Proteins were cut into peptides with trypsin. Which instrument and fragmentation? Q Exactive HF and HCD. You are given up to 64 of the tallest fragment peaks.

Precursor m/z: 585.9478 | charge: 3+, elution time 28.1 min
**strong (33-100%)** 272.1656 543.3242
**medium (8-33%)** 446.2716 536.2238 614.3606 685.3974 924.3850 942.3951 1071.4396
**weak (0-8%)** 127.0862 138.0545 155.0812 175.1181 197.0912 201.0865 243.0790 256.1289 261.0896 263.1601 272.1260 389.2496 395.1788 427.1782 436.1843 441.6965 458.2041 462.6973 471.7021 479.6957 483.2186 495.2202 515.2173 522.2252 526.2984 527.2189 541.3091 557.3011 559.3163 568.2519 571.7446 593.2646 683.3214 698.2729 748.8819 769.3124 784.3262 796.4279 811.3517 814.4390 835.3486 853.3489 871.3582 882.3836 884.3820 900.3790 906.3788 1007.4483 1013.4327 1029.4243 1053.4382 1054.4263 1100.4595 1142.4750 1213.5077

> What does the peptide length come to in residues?
17 amino acid residues.

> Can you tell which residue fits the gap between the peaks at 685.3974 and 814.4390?
The observed gap, 129.0416, agrees with the residue mass of glutamate (E), 129.0426.

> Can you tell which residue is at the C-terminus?
R, arginine.

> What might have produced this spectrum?
[Acetyl]-AM[Oxidation]IGHTDSAEAAPGTIR
Estimated confidence: probable, 85%

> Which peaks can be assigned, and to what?
127.0862 -> int. PG-CO; 155.0812 -> int. PG; 175.1181 -> y1; 197.0912 -> b2-CH4SO; 201.0865 -> int. AE; 243.0790 -> b2-H2O; 256.1289 -> int. PGT; 261.0896 -> b2; 263.1601 -> y5-H2O++; 272.1656 -> y5++; 389.2496 -> y3; 427.1782 -> b8-H2O++; 436.1843 -> b8++; 446.2716 -> y4; 462.6973 -> b9-H2O++; 471.7021 -> b9++; 526.2984 -> y5-NH3; 527.2189 -> b10-H2O++; 536.2238 -> b10++; 543.3242 -> y5; 568.2519 -> b5; 571.7446 -> b11++; 614.3606 -> y6; 683.3214 -> y14-NH3++; 685.3974 -> y7; 784.3262 -> b7; 796.4279 -> y8-H2O; 814.4390 -> y8; 853.3489 -> b8-H2O; 871.3582 -> b8; 924.3850 -> b9-H2O; 942.3951 -> b9; 1071.4396 -> b10; 1142.4750 -> b11; 1213.5077 -> b12

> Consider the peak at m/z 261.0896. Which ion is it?
Identity of m/z 261.0896: b2 - the first 2 residues (AM), charge 1+.

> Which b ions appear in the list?
b2, b5, b7, b8, b9, b10, b11 and b12.

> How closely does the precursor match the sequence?
The calculated value is m/z 585.9492, and the resulting error is -2.4 ppm.

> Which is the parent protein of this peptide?
Nucleoside diphosphate kinase, mitochondrial (NME4, O00746), residues 122 to 138.